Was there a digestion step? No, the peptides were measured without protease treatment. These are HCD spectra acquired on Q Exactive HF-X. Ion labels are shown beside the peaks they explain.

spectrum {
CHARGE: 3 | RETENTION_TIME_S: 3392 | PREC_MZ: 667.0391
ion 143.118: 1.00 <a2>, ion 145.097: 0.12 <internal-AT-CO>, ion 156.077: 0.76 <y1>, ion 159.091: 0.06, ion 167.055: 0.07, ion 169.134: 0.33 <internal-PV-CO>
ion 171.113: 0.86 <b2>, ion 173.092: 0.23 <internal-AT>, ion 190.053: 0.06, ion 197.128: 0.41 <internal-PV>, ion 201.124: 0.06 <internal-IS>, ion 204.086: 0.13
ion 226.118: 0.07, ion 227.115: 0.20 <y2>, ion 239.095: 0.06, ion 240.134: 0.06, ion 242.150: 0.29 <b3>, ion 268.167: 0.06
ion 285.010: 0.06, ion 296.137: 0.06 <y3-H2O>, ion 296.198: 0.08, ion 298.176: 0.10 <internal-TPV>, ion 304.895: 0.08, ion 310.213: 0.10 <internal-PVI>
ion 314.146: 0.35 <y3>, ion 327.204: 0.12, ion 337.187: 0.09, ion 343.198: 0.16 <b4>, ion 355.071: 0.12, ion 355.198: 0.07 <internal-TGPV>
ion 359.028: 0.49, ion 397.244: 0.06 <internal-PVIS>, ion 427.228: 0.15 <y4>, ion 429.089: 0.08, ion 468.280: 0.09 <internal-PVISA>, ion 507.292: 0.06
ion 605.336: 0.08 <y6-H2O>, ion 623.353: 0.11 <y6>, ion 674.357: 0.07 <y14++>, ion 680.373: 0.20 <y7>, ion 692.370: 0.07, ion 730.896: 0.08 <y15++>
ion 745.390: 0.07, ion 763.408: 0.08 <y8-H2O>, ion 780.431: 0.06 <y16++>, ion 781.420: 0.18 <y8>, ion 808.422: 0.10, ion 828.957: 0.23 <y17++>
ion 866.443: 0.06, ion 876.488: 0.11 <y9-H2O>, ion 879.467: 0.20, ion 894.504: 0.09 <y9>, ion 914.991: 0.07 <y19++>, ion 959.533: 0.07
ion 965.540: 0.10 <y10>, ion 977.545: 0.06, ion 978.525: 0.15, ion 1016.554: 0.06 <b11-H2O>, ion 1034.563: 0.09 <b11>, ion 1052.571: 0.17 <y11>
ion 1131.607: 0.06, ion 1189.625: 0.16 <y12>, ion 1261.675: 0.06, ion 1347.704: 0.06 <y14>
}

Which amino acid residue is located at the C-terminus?
Histidine [H].

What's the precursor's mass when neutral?
(m/z − 1.00728) × 3 = 1998.095 Da.

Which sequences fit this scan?
AVATPVISAHSALTGPVISAH [very strong]

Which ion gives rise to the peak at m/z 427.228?
m/z 427.228 = y4; the last 4 residues (ISAH), charge 1+.

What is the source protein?
Uncharacterized protein (HERILL_LOCUS4014, A0A7R8UHA7), residues 101 to 121.

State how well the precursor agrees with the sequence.
Theory gives m/z 667.0372; the error is then +2.8 ppm.